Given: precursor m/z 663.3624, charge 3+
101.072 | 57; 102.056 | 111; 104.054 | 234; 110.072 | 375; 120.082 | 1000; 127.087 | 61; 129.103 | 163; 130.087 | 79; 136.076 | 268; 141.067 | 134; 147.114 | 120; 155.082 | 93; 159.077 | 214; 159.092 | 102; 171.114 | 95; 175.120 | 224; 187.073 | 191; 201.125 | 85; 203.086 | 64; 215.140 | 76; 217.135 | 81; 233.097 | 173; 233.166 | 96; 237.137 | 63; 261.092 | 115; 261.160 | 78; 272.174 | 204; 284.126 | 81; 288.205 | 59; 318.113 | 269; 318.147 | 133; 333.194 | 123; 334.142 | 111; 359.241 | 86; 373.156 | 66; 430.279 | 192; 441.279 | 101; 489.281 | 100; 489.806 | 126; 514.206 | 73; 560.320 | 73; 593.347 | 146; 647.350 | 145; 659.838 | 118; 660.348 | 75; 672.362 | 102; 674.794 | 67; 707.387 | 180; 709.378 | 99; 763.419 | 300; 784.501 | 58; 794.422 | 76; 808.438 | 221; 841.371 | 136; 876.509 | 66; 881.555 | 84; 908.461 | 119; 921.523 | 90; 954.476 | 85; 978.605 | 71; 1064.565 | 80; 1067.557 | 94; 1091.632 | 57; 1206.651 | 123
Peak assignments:
102.056 imm(E)
110.072 imm(H)
120.082 imm(F)
136.076 imm(Y)
159.077 a2
171.114 internal-GI
175.120 y1
187.073 b2
215.140 internal-IT
233.166 internal-FI-CO
237.137 internal-VH
261.160 internal-FI
288.205 y2
334.142 b3
359.241 y3
430.279 y4
593.347 y5
672.362 y12++
707.387 y6
808.438 y7
921.523 y8
954.476 b9
1067.557 b10
1091.632 y10
1206.651 y11
Possible identities:
* GEFIVVHN[Deamidated]GIITNYAALR (very high, 99%)
Modifications: deamidation on N8
Chemical formula: C91H142N24O26
Error: +6.4 ppm
Intensity explained: 50%
Backbone bonds with an ion: 14 of 17
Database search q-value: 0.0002
Protein: Glutamine--fructose-6-phosphate aminotransferase [isomerizing] (GFA1, P53704)
Protein's organism: Candida albicans
Order taken from the database: G1-E2, I4-V6

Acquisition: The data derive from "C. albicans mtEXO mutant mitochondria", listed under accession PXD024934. The analysed material came from Candida albicans. Recorded for this sample: material: isolated mitochondria; extract: FASP trypsin digest. Digestion enzyme: trypsin. Mass spectrometer: LTQ Orbitrap Elite. Fragmentation method: HCD.